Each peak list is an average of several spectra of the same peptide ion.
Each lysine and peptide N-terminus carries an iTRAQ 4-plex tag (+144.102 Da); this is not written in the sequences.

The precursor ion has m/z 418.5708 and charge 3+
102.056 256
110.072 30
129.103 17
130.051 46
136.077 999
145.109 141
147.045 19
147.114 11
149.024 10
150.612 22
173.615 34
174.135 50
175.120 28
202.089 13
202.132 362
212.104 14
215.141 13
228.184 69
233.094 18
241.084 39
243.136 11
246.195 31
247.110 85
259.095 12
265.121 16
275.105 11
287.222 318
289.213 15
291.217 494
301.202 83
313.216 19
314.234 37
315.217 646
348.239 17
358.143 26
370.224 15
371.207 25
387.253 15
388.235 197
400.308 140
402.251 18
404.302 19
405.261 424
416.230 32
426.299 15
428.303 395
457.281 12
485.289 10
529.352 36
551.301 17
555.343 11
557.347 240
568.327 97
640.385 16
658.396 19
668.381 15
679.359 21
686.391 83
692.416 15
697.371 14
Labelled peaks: 291.217 y1; 405.261 y2; 568.327 y3; 697.371 y4; 202.132 b1; 315.217 b2; 428.303 b3; 557.347 b4; 686.391 b5; 387.253 y2-H2O; 388.235 y2-NH3; 551.301 y3-NH3; 679.359 y4-H2O; 668.381 b5-H2O; 174.135 a1; 287.222 a2; 400.308 a3; 529.352 a4; 658.396 a5; 215.141 LE-CO internal; 241.084 EE-H2O internal; 243.136 LE internal; 259.095 EE internal; 102.056 Imm-E; 136.077 Imm-Y; 145.109 cleaved tag
Proposed peptide: GILEEYNK
ID confidence: 99%
Mods: only the fixed ones; Elemental formula: C51[13C]6H92N12[15N]2O17; Explained intensity: 85%; Stretches of unproven order: none

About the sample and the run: Sample: Plasmodium falciparum. Note that fragmentation was by HCD.